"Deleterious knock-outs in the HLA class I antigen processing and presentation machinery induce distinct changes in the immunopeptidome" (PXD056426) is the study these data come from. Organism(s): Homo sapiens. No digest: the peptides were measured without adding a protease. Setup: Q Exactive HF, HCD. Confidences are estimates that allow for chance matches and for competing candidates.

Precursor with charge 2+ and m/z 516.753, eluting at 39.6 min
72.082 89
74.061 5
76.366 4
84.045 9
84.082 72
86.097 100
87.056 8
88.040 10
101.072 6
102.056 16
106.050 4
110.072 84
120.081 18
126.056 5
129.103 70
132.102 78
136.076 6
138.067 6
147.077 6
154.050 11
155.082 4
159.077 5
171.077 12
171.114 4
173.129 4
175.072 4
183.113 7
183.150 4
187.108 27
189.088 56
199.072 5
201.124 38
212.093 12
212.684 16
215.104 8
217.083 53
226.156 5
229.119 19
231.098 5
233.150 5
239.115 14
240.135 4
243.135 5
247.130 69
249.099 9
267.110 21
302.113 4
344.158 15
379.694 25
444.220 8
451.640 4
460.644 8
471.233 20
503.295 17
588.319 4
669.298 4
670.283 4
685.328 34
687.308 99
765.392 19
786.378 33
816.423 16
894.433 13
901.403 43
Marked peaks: V immonium at 72.082, E-H2O immonium at 84.045, L/I immonium at 86.097, D immonium at 88.040, Q immonium at 101.072, E immonium at 102.056, y1 at 132.102, int. DV-CO at 187.108, a2 at 189.088, b2-H2O at 199.072, int. DV at 215.104, b2 at 217.083, y2-H2O at 229.119, y2 at 247.130, b6^2 at 344.158, b4 at 444.220, int. ARQD at 471.233, b6-H2O at 669.298, b6-NH3 at 670.283, b6 at 687.308, b7 at 786.378, y7 at 816.423, b8 at 901.403
Best hit: SEARQDVDL (very high)
Source protein: Microtubule-associated protein 1B (MAP1B, P46821); Residues: 2074-2082; Taxon: Homo sapiens